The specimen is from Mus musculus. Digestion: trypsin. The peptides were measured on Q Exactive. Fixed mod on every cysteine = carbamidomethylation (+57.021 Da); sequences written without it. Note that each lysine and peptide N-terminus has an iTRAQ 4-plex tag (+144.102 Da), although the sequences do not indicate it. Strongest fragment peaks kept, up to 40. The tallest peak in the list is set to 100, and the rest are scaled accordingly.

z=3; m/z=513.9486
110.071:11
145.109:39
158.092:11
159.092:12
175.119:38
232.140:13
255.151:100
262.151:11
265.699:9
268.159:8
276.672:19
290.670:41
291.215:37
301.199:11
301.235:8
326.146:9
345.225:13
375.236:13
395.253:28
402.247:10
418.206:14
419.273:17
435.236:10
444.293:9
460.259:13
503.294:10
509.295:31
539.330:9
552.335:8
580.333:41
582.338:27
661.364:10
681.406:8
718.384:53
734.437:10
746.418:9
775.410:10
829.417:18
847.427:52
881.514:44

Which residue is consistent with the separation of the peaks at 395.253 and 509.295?
Between the peaks lies a gap of 114.042, matching asparagine (N), for which the residue mass is 114.043.

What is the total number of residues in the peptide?
Residue count: 13.

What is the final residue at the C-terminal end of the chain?
Arginine (R)

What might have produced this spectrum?
LHNAIEGGTQLSR 99%

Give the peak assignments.
mz,ion
255.151,b3 2+
718.384,y7
847.427,y8
580.333,b4
290.670,b4 2+
145.109,cleaved tag
175.119,y1
509.295,b3
395.253,b2
829.417,y8-H2O
375.236,y3
158.092,y1-NH3
262.151,y2
110.071,imm H
503.294,y4
661.364,y6
552.335,a4

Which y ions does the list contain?
y1, y2, y3, y4, y6, y7 and y8.

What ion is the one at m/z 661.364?
The ion y6 gives the peak at m/z 661.364; it corresponds to the last 6 residues (GTQLSR), charge 1+.

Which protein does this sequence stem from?
H/ACA ribonucleoprotein complex subunit DKC1 (Dkc1, Q9ESX5), residues 159 to 171.